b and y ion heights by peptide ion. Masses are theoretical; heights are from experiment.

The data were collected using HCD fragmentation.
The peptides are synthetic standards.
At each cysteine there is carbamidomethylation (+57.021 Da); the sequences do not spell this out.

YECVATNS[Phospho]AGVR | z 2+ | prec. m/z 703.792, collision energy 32
175.119 / 28 [y(1)]
293.113 / 74 [b(2)]
331.209 / 23 [y(3)]
402.246 / 31 [y(4)]
453.144 / 85 [b(3)]
552.212 / 6 [b(4)]
557.739 / 7 [y(10)^2]
569.244 / 7 [y(5)]
683.287 / 6 [y(6)]
784.335 / 38 [y(7)]
838.340 / 8 [b(7)]
855.372 / 100 [y(8)]
954.440 / 34 [y(9)]
1114.471 / 24 [y(10)]

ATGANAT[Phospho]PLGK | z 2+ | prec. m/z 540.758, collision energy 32
147.113 / 11 [y(1)]
173.092 / 45 [b(2)]
204.134 / 37 [y(2)]
230.114 / 17 [b(3)]
301.151 / 9 [b(4)]
317.218 / 6 [y(3)]
390.686 / 9 [y(7)^2]
414.271 / 100 [y(4)]
415.194 / 3 [b(5)]
505.239 / 10 [y(10)^2]
595.285 / 14 [y(5)]
666.322 / 26 [y(6)]
780.365 / 47 [y(7)]
851.402 / 20 [y(8)]
908.424 / 82 [y(9)]

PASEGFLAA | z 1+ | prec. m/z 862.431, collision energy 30
169.097 / 27 [b(2)]
256.129 / 37 [b(3)]
385.172 / 60 [b(4)]
442.193 / 39 [b(5)]
589.262 / 100 [b(6)]
702.346 / 81 [b(7)]
773.383 / 34 [b(8)]

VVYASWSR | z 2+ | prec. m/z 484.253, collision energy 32
175.119 / 6 [y(1)]
199.144 / 22 [b(2)]
262.151 / 2 [y(2)]
362.207 / 2 [b(3)]
448.230 / 4 [y(3)]
535.262 / 23 [y(4)]
606.299 / 29 [y(5)]
769.363 / 100 [y(6)]
868.431 / 8 [y(7)]